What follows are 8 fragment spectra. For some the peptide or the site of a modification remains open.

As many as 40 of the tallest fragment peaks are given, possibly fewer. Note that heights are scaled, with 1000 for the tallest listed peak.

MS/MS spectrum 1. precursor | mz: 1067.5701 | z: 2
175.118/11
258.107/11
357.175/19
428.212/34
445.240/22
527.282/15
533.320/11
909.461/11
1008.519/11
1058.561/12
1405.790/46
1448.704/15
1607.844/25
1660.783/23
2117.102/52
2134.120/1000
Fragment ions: y1 at 175.118 | b3 at 258.107 | b4 at 357.175 | b5 at 428.212 | b6 at 527.282 | y4 at 533.320 | y7 at 909.461 | y8 at 1008.519 | precursor-H2O^2 at 1058.561 | y12 at 1405.790 | y14 at 1607.844 | precursor at 2134.120
Best hit: [Acetyl]-ASGVAVSDGVIKVFNDMKVR
Conf.: very likely, 90%
Formula: C93H156N26O29S; Neutral mass: 2133.126 Da

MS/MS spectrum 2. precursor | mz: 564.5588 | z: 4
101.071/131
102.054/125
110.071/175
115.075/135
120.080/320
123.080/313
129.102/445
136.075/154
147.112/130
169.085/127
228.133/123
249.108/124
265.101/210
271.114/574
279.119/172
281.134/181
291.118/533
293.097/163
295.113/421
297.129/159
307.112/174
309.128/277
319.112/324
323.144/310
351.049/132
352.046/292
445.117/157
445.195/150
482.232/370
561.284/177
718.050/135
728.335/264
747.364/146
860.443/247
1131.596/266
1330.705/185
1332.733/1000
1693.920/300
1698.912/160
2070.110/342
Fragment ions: imm(Q) at 101.071 | imm(E) at 102.054 | imm(H) at 110.071 | imm(Y) at 136.075 | y4 at 482.232 | y18 at 2070.110
Best hit: NADELVKQKIHPTSVISGYR
Conf.: toss-up, 60%
Neutral mass: 2254.206 Da

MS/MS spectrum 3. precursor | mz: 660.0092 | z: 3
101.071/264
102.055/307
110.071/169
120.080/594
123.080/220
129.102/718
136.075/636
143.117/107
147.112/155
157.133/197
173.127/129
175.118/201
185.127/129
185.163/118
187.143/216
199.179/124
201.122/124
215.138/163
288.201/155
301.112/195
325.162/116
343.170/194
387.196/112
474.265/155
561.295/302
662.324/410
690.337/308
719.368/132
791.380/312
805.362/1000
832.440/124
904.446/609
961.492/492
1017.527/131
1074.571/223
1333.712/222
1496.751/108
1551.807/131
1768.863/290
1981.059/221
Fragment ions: imm(E) at 102.055 | imm(F) at 120.080 | SL-CO internal at 173.127 | y1 at 175.118 | SL internal at 201.122 | y2 at 288.201 | y4 at 474.265 | y5 at 561.295 | y6 at 690.337 | b7 at 719.368 | y7 at 805.362 | b8 at 832.440 | b9 at 961.492 | y9 at 1017.527 | b10 at 1074.571
Best hit: GEGKLFSLELVDESGEIR
Conf.: near certain, 99%
Formula: C86H140N22O31; Neutral mass: 1977.006 Da

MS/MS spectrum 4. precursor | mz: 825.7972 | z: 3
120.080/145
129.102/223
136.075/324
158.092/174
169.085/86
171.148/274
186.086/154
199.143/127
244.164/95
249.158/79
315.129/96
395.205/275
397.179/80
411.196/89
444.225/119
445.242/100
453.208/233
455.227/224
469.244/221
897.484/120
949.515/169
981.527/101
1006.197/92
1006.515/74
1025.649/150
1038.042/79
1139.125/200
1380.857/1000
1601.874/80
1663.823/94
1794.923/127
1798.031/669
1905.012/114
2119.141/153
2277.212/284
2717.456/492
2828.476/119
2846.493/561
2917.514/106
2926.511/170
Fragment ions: imm(Y) at 136.075 | y1-NH3 at 158.092 | a2 at 171.148 | b2 at 199.143 | QGE internal at 315.129 | b21^2 at 1038.042 | y22^2 at 1139.125 | y17 at 1798.031 | y20 at 2119.141 | y22 at 2277.212
Best hit: VVSAGTYPVLIQGETSVGKTSLIR
Conf.: toss-up, 60%
Neutral mass: 2474.370 Da

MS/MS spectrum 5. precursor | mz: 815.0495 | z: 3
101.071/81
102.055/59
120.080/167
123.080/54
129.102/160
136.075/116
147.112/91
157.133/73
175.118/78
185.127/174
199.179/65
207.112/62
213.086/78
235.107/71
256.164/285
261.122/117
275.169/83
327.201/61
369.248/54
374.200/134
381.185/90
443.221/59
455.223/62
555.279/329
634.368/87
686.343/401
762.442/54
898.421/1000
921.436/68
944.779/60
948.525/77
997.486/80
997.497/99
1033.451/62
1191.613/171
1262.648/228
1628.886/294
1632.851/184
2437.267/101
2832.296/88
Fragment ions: imm(Q) at 101.071 | imm(F) at 120.080 | y1 at 175.118 | a2 at 207.112 | b2 at 235.107 | y6 at 686.343 | y8 at 898.421 | y9 at 997.497 | b10 at 1033.451
Best hit: SFLGNDDIGNLDGQVPDPDDLAR
Conf.: very likely, 90%
Formula: C103H159N29O40; Taxon: Mus musculus; Neutral mass: 2442.127 Da

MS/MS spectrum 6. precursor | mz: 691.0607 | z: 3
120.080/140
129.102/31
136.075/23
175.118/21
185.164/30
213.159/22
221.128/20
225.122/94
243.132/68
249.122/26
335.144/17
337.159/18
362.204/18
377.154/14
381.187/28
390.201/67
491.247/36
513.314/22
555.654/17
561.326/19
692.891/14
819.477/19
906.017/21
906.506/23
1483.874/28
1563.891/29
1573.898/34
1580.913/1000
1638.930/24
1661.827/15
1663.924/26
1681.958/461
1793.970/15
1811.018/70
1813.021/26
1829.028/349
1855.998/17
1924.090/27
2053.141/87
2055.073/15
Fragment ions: imm(F) at 120.080 | y1 at 175.118 | FT-CO internal at 221.128 | b2-H2O at 225.122 | b2 at 243.132 | FT internal at 249.122 | a3 at 362.204 | b3 at 390.201 | b4 at 491.247 | y15^3 at 561.326 | y16-H2O^2 at 906.017 | y16-NH3^2 at 906.506 | y13 at 1483.874 | y14-NH3 at 1563.891 | y14 at 1580.913 | y15 at 1681.958 | y16-H2O at 1811.018 | y16 at 1829.028 | y17-H2O at 1924.090
Best hit: [Acetyl]-SIFTPTNQIRLTNVAVVR
Conf.: very likely, 90%
Formula: C92H155N27O27; Neutral mass: 2070.160 Da

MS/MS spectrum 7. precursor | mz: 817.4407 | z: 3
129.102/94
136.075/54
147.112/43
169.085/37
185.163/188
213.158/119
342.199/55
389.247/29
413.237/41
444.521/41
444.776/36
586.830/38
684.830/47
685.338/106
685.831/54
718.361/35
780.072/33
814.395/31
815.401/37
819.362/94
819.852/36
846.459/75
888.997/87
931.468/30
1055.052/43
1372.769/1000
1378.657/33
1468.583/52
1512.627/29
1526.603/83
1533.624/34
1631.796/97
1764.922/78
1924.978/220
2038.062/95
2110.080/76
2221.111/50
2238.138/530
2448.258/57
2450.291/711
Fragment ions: y1-H2O at 129.102 | y1 at 147.112 | a2 at 185.163 | b2 at 213.158 | b3 at 342.199 | y3 at 389.247 | b4 at 413.237 | y6 at 718.361 | y7 at 846.459 | y18^2 at 1055.052 | b12 at 1378.657 | y16 at 1924.978 | y17 at 2038.062 | y19-NH3 at 2221.111 | y19 at 2238.138 | precursor at 2450.291
Best hit: LVEALC[Carbamidomethyl]AEHQINLIKVDDNKK
Conf.: very likely, 90%
Formula: C106H180N30O34S; Neutral mass: 2449.300 Da

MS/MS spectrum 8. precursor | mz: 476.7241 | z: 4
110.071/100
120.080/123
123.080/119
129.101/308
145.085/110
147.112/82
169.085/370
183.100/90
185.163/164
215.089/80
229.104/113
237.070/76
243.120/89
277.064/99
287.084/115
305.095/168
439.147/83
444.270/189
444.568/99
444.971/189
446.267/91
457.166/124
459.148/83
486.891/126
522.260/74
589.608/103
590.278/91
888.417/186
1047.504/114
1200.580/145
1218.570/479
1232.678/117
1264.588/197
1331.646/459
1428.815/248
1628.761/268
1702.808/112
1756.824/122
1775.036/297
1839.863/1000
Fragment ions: imm(H) at 110.071 | y13^3 at 486.891 | y9-NH3^2 at 522.260 | y11 at 1264.588 | y15 at 1628.761 | y17 at 1756.824
Best hit: M[Oxidation]GAGLGHGM[Oxidation]DRVGSEIER
Conf.: toss-up, 60%
Neutral mass: 1902.867 Da

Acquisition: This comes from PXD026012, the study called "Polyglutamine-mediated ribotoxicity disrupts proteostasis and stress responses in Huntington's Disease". Species listed for the study: Homo sapiens and Mus musculus. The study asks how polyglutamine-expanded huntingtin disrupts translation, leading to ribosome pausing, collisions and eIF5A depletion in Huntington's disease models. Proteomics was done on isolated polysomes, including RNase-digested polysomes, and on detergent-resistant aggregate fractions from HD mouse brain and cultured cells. Digest: trypsin. Fragment m/z values are singly charged equivalents where a charge could be assigned, and as recorded otherwise.